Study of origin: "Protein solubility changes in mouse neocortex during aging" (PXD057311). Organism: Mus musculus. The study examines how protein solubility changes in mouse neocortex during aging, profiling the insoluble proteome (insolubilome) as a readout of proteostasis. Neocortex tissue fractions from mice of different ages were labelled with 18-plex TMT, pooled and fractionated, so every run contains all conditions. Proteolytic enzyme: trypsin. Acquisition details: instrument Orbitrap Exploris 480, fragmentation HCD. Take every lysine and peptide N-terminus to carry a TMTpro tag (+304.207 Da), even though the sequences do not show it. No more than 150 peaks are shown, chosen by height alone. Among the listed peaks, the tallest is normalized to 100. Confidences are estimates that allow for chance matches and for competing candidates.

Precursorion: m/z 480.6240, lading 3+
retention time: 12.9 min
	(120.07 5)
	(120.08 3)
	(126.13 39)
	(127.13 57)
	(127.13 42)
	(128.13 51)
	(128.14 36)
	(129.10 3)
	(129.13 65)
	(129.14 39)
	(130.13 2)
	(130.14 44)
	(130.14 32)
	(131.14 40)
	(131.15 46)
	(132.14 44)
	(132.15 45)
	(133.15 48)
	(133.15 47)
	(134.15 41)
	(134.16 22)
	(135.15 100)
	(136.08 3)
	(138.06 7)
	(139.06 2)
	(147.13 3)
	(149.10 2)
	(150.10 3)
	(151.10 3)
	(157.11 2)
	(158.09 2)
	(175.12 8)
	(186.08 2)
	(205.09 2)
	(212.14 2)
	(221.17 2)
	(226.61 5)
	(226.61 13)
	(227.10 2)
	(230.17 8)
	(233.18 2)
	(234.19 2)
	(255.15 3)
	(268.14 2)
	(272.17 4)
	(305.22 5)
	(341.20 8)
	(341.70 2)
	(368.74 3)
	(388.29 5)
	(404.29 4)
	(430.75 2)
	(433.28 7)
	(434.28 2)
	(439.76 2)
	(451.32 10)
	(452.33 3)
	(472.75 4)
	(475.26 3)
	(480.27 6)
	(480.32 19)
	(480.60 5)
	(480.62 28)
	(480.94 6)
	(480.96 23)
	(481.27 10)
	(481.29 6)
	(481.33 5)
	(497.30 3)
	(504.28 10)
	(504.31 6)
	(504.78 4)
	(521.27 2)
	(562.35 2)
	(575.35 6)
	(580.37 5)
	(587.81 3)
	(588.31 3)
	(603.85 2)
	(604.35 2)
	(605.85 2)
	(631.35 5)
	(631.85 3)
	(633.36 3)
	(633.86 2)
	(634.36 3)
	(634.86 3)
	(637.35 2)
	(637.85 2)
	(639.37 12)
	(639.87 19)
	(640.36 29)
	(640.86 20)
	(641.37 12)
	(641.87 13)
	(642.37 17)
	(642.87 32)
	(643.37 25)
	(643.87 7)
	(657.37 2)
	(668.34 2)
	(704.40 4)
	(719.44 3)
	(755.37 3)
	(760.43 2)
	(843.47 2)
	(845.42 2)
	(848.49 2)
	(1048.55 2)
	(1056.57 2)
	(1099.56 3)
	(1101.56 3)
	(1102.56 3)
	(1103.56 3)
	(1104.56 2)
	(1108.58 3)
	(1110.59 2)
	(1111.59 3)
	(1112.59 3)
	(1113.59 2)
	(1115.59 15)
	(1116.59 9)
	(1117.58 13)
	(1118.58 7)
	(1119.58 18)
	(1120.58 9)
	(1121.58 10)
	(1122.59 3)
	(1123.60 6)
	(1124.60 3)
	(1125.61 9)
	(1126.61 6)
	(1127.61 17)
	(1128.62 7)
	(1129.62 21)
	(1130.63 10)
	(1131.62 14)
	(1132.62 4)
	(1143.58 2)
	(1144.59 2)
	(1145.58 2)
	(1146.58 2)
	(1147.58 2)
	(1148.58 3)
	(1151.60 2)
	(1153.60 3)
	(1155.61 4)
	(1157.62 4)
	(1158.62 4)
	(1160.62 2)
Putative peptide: QAAEREK
Chance of being right: 90%
Close rivals: -
Mods: only the fixed ones
Molecular formula: C49[13C]14H108N14[15N]4O19
Theoretical neutral mass: 1438.8389 Da
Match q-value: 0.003
Source protein: Syntaxin-7 (Stx7, O70439)
Residues: 110-116
Organism: Mus musculus
Measured neutral mass: 1438.850 Da
Order not shown by the fragments: none
Annotation:
126.13 → tag reporter
127.13 → tag reporter
127.13 → tag reporter
128.13 → tag reporter
128.14 → tag reporter
129.13 → tag reporter
129.14 → tag reporter
130.13 → tag reporter
130.14 → tag reporter
130.14 → tag reporter
131.14 → tag reporter
131.15 → tag reporter
132.14 → tag reporter
132.15 → tag reporter
133.15 → tag reporter
133.15 → tag reporter
134.15 → tag reporter
134.16 → tag reporter
135.15 → tag reporter
305.22 → tag ion
368.74 → y3++
430.75 → b5++
433.28 → b1
434.28 → b1 13C
451.32 → y1
452.33 → y1 13C
480.62 → parent+++
480.96 → parent+++ 13C
481.29 → parent+++ 13C2
504.31 → b2
562.35 → y2-H2O
575.35 → b3
580.37 → y2
704.40 → b4
719.44 → y3-NH3
843.47 → b5-NH3
848.49 → y4-NH3